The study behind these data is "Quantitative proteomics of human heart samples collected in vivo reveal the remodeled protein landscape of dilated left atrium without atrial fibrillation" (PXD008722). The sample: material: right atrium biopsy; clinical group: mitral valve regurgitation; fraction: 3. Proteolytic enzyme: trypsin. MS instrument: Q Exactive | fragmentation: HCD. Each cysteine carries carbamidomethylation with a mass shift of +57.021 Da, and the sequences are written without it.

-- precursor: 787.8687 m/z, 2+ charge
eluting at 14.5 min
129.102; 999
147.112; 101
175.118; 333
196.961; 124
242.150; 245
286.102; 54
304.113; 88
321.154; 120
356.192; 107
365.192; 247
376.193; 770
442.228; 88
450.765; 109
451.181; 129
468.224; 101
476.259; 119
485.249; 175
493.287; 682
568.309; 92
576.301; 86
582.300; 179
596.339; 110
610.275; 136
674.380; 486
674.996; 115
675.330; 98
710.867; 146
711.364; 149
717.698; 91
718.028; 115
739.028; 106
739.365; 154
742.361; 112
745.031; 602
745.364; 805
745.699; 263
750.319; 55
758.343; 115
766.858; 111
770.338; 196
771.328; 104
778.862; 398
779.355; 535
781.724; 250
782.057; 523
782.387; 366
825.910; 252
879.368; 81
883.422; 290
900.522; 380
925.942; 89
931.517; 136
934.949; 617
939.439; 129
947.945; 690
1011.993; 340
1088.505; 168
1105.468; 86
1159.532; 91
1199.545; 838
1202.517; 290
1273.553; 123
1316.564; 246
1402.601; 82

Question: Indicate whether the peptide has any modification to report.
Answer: No modifications to list.

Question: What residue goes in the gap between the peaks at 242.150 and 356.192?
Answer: Spacing 114.042 -> asparagine (N), residue mass 114.043.

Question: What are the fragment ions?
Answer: 1199.545 b10, 376.193 y3, 779.355 parent-17^2, 778.862 parent-18^2, 175.118 y1, 1202.517 y10-17, 1316.564 y11-17, 242.150 b2, 610.275 y10^2, 356.192 b3, 1105.468 y9-17, 879.368 y7, 750.319 y6

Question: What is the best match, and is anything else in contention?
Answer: LQNPSREVCDNSR - very high

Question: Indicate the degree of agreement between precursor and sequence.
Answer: The theoretical m/z is 787.8706, which gives an error of -2.4 ppm.

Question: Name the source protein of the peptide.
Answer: Starch-binding domain-containing protein 1 (STBD1, O95210), residues 100 to 112.

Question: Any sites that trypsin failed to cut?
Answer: Yes, 1; the enzyme did not cut after R6.

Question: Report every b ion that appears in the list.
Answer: b2, b3 and b10.